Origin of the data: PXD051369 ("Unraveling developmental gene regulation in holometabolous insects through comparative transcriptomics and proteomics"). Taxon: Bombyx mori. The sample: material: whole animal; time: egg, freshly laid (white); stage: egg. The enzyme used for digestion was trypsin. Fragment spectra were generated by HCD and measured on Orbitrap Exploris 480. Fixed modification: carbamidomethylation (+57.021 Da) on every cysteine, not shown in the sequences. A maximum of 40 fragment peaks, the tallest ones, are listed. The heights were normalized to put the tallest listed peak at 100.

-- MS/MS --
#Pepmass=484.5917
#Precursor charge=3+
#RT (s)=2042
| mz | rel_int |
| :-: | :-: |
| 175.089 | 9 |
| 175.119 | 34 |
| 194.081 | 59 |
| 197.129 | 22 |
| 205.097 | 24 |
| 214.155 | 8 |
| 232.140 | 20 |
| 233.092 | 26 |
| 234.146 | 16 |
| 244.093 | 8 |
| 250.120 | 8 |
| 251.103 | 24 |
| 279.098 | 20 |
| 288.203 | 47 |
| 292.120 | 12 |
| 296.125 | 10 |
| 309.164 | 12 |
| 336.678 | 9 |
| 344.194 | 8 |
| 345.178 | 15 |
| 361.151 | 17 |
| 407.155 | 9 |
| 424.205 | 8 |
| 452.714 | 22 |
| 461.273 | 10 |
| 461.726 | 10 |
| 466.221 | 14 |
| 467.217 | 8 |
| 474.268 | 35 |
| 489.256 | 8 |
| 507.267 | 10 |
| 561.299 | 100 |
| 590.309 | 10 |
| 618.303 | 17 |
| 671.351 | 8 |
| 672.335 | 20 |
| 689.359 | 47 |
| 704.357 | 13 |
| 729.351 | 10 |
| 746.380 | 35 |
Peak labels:
618.303 b5-NH3
234.146 y2
345.178 y3-NH3
704.357 y6
309.164 b5-H2O(2+)
461.273 y4
590.309 y5
507.267 b4
214.155 a2
489.256 b4-H2O
344.194 y3-H2O
Best hit: QLQHQLNEVQSK
Probability correct: 90%
PTMs: none | Theoretical neutral mass: 1450.7528 Da | Intensity explained: 16% | Bonds covered: 5 of 11 | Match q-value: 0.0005 | Measured neutral mass: 1450.753 Da | Residues the ladder does not order: Q1-H4, Q5-L6, V9-Q10, S11-K12